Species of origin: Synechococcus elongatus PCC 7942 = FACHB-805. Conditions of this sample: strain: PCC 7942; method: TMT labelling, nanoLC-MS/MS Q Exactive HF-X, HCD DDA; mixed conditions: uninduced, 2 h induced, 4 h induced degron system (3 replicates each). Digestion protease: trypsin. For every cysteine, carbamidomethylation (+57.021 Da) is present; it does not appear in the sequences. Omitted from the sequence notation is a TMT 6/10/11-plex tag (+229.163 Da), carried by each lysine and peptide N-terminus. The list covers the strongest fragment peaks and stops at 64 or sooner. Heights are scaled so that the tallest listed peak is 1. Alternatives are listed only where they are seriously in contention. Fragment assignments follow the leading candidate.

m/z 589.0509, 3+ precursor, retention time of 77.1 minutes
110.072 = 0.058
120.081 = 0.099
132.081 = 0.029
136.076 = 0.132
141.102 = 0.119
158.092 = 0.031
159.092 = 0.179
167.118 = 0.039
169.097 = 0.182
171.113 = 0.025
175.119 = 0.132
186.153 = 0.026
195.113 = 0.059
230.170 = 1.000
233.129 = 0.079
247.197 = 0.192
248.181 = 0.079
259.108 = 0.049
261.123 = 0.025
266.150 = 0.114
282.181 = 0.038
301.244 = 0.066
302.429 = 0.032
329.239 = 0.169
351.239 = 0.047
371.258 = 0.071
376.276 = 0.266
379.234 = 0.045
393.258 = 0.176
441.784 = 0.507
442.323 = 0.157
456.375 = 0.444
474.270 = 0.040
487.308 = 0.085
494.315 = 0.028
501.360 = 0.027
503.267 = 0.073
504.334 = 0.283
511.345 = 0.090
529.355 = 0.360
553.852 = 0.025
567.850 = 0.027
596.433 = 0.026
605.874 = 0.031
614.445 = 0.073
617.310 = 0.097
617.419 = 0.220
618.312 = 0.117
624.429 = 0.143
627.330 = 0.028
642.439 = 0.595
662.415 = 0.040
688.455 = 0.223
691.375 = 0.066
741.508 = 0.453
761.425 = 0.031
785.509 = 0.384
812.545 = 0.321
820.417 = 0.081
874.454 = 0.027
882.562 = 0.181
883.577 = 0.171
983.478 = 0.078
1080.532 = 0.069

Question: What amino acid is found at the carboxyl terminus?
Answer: Lysine, i.e. K.

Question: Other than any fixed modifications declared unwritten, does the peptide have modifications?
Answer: No modifications to list.

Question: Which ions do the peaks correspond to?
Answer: 230.170 (intact tag) | 642.439 (b4) | 441.784 (y6^2) | 741.508 (b5) | 785.509 (y5) | 529.355 (b3) | 812.545 (b6) | 504.334 (y2) | 376.276 (y1) | 688.455 (y4) | 617.419 (y3) | 169.097 (internal-AP) | 882.562 (y6) | 393.258 (y5^2) | 883.577 (b7) | 329.239 (b1) | 442.323 (b2) | 624.429 (b4-18) | 141.102 (internal-AP-28) | 266.150 (internal-APP) | 511.345 (b3-18) | 487.308 (y2-17) | 614.445 (a4) | 301.244 (a1) | 195.113 (internal-PP) | 379.234 (internal-PPAL) | 662.415 (y11^2) | 167.118 (internal-PP-28) | 282.181 (internal-PAL) | 501.360 (a3) | 171.113 (internal-VA)

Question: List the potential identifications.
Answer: VLSIVAAPPALQK (prob. 0.99)